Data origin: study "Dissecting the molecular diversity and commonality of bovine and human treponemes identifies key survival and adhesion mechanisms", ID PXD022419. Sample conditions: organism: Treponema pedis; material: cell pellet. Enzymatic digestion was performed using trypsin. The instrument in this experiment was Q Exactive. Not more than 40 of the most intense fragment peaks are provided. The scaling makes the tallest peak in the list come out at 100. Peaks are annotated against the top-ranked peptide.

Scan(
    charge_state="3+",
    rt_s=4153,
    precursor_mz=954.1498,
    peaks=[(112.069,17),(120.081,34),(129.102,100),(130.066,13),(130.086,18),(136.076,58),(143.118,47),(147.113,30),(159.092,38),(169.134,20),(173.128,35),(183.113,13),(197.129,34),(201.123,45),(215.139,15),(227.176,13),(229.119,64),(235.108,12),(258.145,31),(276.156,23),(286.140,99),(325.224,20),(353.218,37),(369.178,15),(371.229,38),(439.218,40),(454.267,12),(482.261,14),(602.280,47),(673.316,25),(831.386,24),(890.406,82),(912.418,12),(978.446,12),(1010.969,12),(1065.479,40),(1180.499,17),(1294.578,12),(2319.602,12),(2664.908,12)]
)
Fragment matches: y1+ (147.113), y2+ (276.156), y3+ (439.218), y4+ (602.280), y5+ (673.316), y7+ (831.386), y8+ (978.446), y9+ (1065.479), y10+ (1180.499), y15++ (912.418), b2+ (229.119), b3+ (286.140), y1-H2O+ (129.102), y1-NH3+ (130.086), y2-NH3++ (130.066), b5-H2O+ (482.261), a2+ (201.123), a3+ (258.145), internal PV-CO (169.134), internal PV (197.129), internal IT (215.139), internal SF (235.108), internal PVK (325.224), internal GITV (371.229), internal EPVK (454.267), immonium F (120.081), immonium Y (136.076), immonium W (159.092)
Top candidate: LDGITVIEPVKSEWIDSFSAAYYEK
Confidence: 0.99
Calculated monoisotopic mass: 2859.4218 Da
Precursor error: +2.0 ppm
Explained intensity: 75%
Cleavages seen: 12 of 24
Protein match: Phosphate acetyltransferase (pta, S6A3H8)
Location: 64-88
Order taken from the database: L1-D2, I4-V10, K11-I15, S19-A20